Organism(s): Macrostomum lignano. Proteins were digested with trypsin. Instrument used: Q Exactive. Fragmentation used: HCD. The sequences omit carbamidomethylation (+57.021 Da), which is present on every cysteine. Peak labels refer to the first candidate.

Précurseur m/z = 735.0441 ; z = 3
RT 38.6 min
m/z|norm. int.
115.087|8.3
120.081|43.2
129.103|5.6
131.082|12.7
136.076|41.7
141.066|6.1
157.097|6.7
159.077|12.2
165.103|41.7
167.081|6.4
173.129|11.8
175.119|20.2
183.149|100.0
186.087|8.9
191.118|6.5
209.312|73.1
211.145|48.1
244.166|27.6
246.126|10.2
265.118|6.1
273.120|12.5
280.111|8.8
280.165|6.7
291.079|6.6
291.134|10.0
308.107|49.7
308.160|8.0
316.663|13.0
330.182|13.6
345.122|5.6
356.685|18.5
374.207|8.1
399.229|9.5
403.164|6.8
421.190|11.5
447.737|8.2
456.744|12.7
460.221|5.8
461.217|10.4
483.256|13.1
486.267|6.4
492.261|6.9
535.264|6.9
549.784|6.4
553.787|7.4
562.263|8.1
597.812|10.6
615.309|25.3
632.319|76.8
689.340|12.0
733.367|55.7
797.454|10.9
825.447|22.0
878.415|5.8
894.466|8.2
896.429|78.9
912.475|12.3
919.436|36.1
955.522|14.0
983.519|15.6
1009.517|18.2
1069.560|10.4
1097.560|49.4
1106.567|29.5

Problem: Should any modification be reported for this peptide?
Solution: No modification to report.

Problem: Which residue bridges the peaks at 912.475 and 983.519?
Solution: Gap of 71.044 observed, consistent with residue mass 71.037 for alanine (A).

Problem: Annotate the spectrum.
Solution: y1 175.119 | y4 535.264 | y5 632.319 | y5++ 316.663 | y6 733.367 | y7 896.429 | y8 1009.517 | y9 1106.567 | y9++ 553.787 | b4 486.267 | b5 615.309 | b5++ 308.160 | b6++ 356.685 | b7 825.447 | b8 912.475 | b8++ 456.744 | b9 983.519 | b9++ 492.261 | b10 1097.560 | b11++ 597.812 | y7-H2O 878.415 | b8-H2O 894.466 | b8-H2O++ 447.737 | b9-H2O++ 483.256 | a2 173.129 | a7 797.454 | a9 955.522 | a10 1069.560 | int(SA-CO) 131.082 | int(SA-H2O) 141.066 | int(SA) 159.077 | int(PL-CO) 183.149 | int(AN) 186.087 | int(PL) 211.145 | int(YT) 265.118 | int(SAN) 273.120 | int(PSC) 345.122 | int(PLY) 374.207 | imm(Y) 136.076

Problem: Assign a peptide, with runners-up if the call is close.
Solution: SIREEPLSANPLYTPSCLR, secure

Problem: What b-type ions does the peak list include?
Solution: b4, b5, b6, b7, b8, b9, b10 and b11.